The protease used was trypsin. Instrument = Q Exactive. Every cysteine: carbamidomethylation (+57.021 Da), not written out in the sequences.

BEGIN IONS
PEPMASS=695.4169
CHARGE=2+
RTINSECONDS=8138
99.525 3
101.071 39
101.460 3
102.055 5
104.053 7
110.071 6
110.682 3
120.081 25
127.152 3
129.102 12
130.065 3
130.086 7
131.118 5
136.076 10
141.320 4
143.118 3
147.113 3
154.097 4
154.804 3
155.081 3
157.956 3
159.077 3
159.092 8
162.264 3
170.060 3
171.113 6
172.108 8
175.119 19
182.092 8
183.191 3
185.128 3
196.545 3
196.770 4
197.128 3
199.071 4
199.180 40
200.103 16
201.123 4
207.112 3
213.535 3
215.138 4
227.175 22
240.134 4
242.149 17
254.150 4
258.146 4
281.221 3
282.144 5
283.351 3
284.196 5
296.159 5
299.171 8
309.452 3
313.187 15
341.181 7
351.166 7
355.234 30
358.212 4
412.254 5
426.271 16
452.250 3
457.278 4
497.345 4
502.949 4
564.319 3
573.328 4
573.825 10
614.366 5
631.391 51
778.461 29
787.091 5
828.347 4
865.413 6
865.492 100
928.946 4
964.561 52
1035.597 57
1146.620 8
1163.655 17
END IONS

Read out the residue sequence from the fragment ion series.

The neutral mass is 1388.819 Da for the 2+ precursor at m/z 695.4169.

y ions, from the C-terminus, starting at water plus a proton (19.018):
y1 175.119: +156.101 = R
y ion 631.391: +456.272 = a stretch of undetermined residues
y ion 778.461: +147.070 = F
y ion 865.492: +87.031 = S
y ion 964.561: +99.069 = V
y ion 1035.597: +71.036 = A
y ion 1163.655: +128.058 = Q
Remainder from the last y ion to MH+: 226.17 = tentatively L/I + L/I

b ions in order from the N-terminus, measured from a proton (1.007):
b2 227.175: +226.168 = tentatively L/I + L/I
b3 355.234: +128.059 = Q
b4 426.271: +71.037 = A

The steps fix <gap 226.168>QAVSF<gap 456.272>R, where a mass stands for residues that they leave open.

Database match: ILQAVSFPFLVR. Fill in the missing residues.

226.168 = IL (calculated 226.168)
456.272 = PFLV (calculated 456.274)
Whole peptide: calculated 1388.818 Da, measured 1388.819.

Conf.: very high
What each peak is:
immonium Q	101.071
immonium F	120.081
int. AV-CO	143.118
int. AV	171.113
int. QA-CO	172.108
y1	175.119
a2	199.180
int. QA	200.103
b2	227.175
int. AVS-H2O	240.134
int. LQ	242.149
int. AVS	258.146
int. QAV	299.171
int. LQA	313.187
b3	355.234
int. PFL	358.212
int. LQAV	412.254
b4	426.271
int. PFLV	457.278
y10-H2O++	573.328
y5-NH3	614.366
y5	631.391
y6	778.461
y7	865.492
y8	964.561
y9	1035.597
y10-NH3	1146.620
y10	1163.655